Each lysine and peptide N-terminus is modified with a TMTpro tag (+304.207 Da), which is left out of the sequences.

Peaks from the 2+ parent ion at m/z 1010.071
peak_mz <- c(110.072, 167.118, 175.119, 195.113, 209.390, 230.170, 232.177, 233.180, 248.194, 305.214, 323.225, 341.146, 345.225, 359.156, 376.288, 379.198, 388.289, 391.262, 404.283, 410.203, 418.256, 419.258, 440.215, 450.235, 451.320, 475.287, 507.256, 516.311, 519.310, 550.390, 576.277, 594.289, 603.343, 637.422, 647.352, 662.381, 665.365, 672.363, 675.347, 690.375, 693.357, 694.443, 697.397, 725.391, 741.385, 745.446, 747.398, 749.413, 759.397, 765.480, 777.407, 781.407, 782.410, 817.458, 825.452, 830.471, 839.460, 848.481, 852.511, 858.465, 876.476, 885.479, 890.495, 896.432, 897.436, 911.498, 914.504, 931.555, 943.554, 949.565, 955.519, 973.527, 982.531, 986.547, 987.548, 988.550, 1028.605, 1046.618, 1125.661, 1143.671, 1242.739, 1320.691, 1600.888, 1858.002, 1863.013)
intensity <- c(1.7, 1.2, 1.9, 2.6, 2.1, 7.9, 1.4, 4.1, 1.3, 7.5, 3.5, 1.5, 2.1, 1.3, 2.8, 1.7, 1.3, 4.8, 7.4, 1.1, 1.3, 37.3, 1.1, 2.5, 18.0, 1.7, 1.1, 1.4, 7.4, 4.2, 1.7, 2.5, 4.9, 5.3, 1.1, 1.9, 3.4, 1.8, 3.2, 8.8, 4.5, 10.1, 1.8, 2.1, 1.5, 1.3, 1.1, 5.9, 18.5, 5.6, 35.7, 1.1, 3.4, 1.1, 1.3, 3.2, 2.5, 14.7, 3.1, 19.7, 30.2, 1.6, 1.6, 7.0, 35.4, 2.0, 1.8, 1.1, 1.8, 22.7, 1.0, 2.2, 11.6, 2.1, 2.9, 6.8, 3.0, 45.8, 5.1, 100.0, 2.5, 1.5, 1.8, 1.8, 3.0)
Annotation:
| m/z | ion |
|---|---|
| 1143.67 | y9 |
| 1046.62 | y8 |
| 419.26 | b1 |
| 777.41 | b5 |
| 876.48 | b6 |
| 949.57 | y7 |
| 858.47 | b6-H2O |
| 759.40 | b5-H2O |
| 451.32 | y1 |
| 848.48 | a6 |
| 694.44 | y4 |
| 690.38 | b4 |
| 305.21 | cleaved tag |
| 749.41 | a5 |
| 765.48 | y5 |
| 637.42 | y3 |
| 1125.66 | y9-H2O |
| 603.34 | b3 |
| 391.26 | a1 |
| 550.39 | y2 |
| 852.51 | y6 |
| 1028.61 | y8-H2O |
| 195.11 | internal PP |
| 1242.74 | y10 |
| 450.24 | internal PPPSA |
| 973.53 | b7 |
| 662.38 | a4 |
| 1600.89 | y14 |
| 672.36 | b4-H2O |
| 475.29 | y7^2 |
| 379.20 | internal PPPS |
| 516.31 | b2 |
| 359.16 | internal PSSS |
| 167.12 | internal PP-CO |
| 931.56 | y7-H2O |
| 410.20 | internal PPSAG |
| 507.26 | internal PPPSAG |
| 955.52 | b7-H2O |
Putative peptide: NPSSSVPPPSAGSVK - 0.99
Mods: only the fixed ones | Calculated monoisotopic mass: 2018.1293 Da | Share of listed intensity explained: 72% | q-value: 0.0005 | Measured neutral mass: 2018.127 Da

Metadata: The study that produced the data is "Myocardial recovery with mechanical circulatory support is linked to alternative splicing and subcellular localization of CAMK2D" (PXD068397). The sample was obtained from Homo sapiens. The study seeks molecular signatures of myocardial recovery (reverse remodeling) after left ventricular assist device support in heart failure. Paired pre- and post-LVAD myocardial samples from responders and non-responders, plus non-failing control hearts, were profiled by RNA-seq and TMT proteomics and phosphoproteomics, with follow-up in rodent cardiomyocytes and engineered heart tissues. The digestion used trypsin. Run on Q Exactive HF-X. Fragment peaks have been charge-reduced to 1+ wherever their charge could be determined.